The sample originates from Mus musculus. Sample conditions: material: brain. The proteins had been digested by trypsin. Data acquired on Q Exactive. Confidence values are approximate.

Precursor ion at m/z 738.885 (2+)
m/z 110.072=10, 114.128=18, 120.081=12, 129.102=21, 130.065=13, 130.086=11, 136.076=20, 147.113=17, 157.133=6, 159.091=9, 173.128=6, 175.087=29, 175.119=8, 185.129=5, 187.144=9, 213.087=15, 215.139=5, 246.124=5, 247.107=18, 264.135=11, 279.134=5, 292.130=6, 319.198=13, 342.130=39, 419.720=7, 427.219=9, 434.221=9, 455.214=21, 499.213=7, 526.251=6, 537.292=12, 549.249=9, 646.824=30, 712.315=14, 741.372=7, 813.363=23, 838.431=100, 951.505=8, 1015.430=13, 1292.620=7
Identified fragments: {"110.072": "imm H", "120.081": "imm F", "157.133": "a2", "175.119": "y1", "185.129": "b2", "342.130": "internal PDE", "419.720": "y7++", "455.214": "internal PDEL", "526.251": "b5", "537.292": "y4", "646.824": "y11++", "741.372": "y6", "838.431": "y7", "951.505": "y8"}
Peptide candidates:
- LAPDELPGFPQHR (confident, 99%)
Molecular formula: C67H101N19O19
Explained intensity: 46%
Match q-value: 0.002
Protein: Spectrin alpha chain, erythrocytic 1 (Spta1, P08032)
Taxon: Mus musculus